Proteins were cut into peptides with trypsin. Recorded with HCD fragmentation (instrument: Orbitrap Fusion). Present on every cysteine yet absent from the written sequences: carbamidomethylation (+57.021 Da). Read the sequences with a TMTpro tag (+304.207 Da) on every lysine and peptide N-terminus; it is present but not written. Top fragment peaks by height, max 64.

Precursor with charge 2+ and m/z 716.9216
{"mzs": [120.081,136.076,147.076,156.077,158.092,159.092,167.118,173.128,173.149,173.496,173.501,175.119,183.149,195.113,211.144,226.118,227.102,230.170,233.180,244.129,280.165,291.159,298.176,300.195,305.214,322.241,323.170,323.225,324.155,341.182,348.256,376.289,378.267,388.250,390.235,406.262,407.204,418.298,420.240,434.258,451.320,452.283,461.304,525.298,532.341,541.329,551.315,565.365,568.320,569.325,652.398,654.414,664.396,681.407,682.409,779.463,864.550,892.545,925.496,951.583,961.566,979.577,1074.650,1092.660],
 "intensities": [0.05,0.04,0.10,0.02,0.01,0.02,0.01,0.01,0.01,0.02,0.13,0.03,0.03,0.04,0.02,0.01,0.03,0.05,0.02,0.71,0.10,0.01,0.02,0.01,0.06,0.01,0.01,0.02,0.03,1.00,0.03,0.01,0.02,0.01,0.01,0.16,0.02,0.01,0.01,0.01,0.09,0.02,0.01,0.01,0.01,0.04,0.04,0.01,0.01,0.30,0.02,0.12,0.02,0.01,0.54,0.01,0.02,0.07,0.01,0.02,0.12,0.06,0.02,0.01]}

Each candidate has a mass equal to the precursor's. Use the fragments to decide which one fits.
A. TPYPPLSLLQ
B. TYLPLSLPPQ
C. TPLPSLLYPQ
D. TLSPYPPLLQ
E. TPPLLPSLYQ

It is B, TYLPLSLPPQ. Matched ions (b and y): 2 for A, 10 for B, 3 for C, 2 for D and 2 for E.

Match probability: 99%
Matched peaks:
136.08: imm(Y)
147.08: y1
167.12: int(PP-CO)
183.15: int(LP-CO)
195.11: int(PP)
211.14: int(LP)
226.12: y2-H2O
227.10: y2-NH3
244.13: y2
280.17: int(PLS-H2O)
298.18: int(PLS)
305.21: intact tag
323.17: y3-H2O
324.16: y3-NH3
341.18: y3
378.27: a1
406.26: b1
541.33: a2
551.32: b2-H2O
569.33: b2
654.41: a3
664.40: b3-H2O
682.41: b3
779.46: b4
864.55: a5
892.55: b5
951.58: a6
961.57: b6-H2O
979.58: b6
1074.65: b7-H2O
1092.66: b7